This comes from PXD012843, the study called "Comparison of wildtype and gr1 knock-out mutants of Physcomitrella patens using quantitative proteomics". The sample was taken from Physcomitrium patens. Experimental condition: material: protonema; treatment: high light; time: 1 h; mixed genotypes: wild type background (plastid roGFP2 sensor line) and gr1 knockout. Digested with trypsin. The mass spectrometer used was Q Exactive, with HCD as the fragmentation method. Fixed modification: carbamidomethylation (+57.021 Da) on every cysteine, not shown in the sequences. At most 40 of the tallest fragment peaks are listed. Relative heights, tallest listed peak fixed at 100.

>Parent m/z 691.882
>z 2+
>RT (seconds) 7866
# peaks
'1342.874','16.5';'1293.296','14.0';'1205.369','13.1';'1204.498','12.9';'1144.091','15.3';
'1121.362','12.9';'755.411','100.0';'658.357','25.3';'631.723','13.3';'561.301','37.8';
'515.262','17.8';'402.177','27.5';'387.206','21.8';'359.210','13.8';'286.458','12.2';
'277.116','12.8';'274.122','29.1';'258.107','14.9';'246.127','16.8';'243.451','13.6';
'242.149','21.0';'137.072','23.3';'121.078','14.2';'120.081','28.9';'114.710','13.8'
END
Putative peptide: LQCLIPPPPGYK
Chance of being right: 99%
Modifications: only the fixed ones
Formula: C65H103N15O16S
Backbone bonds with an ion: 6 of 11
Residues whose order the peaks leave open: L1-Q2, P8-K12
Marked peaks:
242.149: b2
246.127: int CL-CO
274.122: int CL
387.206: int CLI
402.177: b3
515.262: b4
561.301: y5
658.357: y6
755.411: y7